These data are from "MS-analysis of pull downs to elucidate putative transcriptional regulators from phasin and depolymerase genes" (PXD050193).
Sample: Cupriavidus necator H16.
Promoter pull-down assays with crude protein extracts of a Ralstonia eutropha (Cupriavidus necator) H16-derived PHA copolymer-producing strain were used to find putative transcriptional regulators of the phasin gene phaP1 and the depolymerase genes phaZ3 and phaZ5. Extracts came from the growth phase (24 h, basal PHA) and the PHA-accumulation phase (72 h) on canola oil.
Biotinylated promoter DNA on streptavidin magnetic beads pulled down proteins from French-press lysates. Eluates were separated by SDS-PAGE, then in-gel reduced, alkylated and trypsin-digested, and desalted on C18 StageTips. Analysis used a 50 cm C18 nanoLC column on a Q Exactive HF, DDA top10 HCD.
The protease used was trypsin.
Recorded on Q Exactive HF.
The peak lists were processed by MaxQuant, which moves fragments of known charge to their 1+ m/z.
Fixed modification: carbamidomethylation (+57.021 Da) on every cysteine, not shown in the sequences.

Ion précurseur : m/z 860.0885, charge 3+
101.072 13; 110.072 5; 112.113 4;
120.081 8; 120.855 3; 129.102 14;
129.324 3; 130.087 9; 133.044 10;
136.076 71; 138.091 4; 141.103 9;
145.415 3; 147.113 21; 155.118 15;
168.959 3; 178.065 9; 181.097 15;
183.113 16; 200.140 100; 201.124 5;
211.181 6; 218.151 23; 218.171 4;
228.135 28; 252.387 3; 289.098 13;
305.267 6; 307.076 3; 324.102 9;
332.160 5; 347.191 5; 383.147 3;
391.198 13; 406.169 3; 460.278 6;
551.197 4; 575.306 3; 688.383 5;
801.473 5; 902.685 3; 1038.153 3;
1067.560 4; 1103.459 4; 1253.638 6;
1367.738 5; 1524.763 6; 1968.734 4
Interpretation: NLYCQFDLGTLADHELLDLEAK (confidence 99%)
PTMs: only the fixed ones | Molecular formula: C114H176N28O38S | Calculated monoisotopic mass: 2577.2421 Da | Intensity explained: 72% | Cleavages seen: 11 of 21 | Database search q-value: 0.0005
Assigned peaks: immonium Q at 101.072, immonium H at 110.072, immonium F at 120.081, y1-H2O at 129.102, y1-NH3 at 130.087, immonium C(cam) at 133.044, immonium Y at 136.076, y1 at 147.113, a2 at 200.140, y2-NH3 at 201.124, y2 at 218.151, b2 at 228.135, CQ internal at 289.098, YC internal at 324.102, y3 at 347.191, b3 at 391.198, y4 at 460.278, y5 at 575.306, y6 at 688.383, y7 at 801.473, y9 at 1067.560, y11 at 1253.638